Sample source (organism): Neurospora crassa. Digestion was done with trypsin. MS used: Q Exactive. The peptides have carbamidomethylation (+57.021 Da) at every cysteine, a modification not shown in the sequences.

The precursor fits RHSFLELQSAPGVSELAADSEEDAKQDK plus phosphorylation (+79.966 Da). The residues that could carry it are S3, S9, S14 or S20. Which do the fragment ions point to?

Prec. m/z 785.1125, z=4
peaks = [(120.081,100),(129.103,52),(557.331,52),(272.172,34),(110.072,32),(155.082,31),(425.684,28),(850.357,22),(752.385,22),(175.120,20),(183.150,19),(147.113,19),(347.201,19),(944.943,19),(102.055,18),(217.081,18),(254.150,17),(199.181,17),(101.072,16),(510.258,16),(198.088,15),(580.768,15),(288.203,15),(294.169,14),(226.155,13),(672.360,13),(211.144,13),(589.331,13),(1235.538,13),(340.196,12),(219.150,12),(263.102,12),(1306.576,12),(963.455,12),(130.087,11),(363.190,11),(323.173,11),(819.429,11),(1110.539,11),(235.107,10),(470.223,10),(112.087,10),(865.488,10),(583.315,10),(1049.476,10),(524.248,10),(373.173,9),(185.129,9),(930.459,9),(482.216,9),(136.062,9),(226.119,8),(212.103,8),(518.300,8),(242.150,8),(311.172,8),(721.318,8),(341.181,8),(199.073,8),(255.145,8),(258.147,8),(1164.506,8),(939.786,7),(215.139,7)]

The answer is S3, corresponding to RHS(+79.97)FLELQSAPGVSELAADSEEDAKQDK. The ion evidence from b6(2+) at 425.684, b5 at 721.318 and b6 at 850.357 matches a modified S3 and not a modification on S9. With the modification on S3 there is a fit to b6(2+) at 425.684, b6 at 850.357 and y18(2+) at 944.943; with it on S14 there is not. b6(2+) at 425.684, b6 at 850.357 and y18(2+) at 944.943 will fit S3 but will not fit S20.

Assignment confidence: firm
Interpreted peaks: 101.072 (immonium Q), 102.055 (immonium E), 110.072 (immonium H), 112.087 (immonium R-NH3), 120.081 (immonium F), 129.103 (y1-H2O), 130.087 (y1-NH3), 147.113 (y1), 226.119 (APG internal), 254.150 (PGV internal), 294.169 (b2), 341.181 (PGVS internal), 363.190 (b3-H3PO4), 373.173 (y3-NH3), 425.684 (b6(2+)), 470.223 (PGVSE internal), 510.258 (b4-H3PO4), 580.768 (b9-H2O(2+)), 589.331 (y5), 721.318 (b5), 752.385 (b6-H3PO4), 850.357 (b6), 944.943 (y18(2+)), 1049.476 (y9), 1164.506 (y10), 1235.538 (y11), 1306.576 (y12)